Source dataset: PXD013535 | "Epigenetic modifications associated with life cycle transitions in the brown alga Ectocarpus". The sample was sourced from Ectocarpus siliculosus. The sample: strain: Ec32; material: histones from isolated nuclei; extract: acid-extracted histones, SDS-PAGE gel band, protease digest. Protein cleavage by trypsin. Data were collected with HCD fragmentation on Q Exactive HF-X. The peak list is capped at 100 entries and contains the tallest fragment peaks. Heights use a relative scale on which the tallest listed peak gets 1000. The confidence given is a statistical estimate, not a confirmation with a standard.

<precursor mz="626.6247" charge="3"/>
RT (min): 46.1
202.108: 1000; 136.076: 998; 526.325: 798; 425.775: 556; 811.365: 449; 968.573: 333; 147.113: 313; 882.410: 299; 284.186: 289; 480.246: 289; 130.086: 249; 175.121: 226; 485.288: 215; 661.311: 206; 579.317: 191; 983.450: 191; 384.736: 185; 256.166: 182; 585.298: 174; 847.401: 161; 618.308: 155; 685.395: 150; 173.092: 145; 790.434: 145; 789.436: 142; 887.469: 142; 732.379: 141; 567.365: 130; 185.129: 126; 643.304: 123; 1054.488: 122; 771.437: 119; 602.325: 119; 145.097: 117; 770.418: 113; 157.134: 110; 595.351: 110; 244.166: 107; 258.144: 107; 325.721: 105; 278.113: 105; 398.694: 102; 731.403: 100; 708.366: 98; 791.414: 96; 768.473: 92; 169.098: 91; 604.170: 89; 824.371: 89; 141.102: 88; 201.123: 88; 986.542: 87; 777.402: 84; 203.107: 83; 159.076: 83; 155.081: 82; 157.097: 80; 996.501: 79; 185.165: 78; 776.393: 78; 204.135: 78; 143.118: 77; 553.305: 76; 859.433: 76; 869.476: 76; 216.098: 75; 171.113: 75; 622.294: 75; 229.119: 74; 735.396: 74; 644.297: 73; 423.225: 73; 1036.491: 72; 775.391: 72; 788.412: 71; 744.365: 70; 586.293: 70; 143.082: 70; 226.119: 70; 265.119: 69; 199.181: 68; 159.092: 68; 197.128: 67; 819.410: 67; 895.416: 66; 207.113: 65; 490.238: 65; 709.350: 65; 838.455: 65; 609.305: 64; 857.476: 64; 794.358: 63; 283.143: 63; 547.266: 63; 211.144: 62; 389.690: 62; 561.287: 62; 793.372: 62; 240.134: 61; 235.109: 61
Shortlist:
  TTKDNTYATACEVGFEK, probability 99%
Elemental formula: C80H124N20O30S
Calculated mass: 1876.8513 Da
Share of listed intensity explained: 28%
Bonds covered: 10 of 16
Source protein: Alkaline phosphatase (Esi_0016_0048, D7FLI4)
Location: 157-173
Organism: Ectocarpus siliculosus
Residues the ladder does not order: T1-T6, F15-E16
Ion assignments: imm. Y at 136.076 | y7 at 811.365 | y1 at 147.113 | y8 at 882.410 | y4 at 480.246 | y1-NH3 at 130.086 | b6 at 661.311 | y5 at 579.317 | y9 at 983.450 | b6-H2O at 643.304 | y10 at 1054.488 | y2-H2O at 258.144 | y6 at 708.366 | b7 at 824.371 | b3-H2O++ at 157.097 | b6-NH3 at 644.297 | y3 at 423.225 | b8 at 895.416